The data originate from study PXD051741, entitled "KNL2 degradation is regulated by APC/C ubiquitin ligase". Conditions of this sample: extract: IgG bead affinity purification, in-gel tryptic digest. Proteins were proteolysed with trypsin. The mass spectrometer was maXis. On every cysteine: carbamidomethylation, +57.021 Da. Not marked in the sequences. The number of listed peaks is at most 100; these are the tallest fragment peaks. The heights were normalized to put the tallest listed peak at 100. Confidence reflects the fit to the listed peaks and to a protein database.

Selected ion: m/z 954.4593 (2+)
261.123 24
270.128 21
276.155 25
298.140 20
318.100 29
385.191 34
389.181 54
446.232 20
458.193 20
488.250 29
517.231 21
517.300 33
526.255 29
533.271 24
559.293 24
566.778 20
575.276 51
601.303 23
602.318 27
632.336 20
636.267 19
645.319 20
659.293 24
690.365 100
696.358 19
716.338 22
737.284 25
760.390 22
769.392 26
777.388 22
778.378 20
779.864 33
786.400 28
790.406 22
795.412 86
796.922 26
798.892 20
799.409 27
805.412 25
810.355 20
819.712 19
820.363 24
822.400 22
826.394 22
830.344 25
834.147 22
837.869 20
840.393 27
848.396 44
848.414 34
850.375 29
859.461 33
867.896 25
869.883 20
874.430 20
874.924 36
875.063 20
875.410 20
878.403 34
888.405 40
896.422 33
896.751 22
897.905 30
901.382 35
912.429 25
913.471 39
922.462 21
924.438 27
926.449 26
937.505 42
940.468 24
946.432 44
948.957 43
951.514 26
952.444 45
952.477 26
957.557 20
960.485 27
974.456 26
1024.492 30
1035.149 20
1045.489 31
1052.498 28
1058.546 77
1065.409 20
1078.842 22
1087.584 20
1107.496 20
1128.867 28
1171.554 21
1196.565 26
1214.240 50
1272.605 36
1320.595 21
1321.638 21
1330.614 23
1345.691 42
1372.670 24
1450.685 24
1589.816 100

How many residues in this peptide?
17 amino acid residues.

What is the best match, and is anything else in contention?
SACPFSSLNENLALQEK (99%)

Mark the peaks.
276.155 = y2, 517.300 = y4, 737.284 = b7, 786.400 = y14-H2O^2+, 795.412 = y14^2+, 850.375 = b8, 1058.546 = y9, 1320.595 = b12, 1345.691 = y12, 1589.816 = y14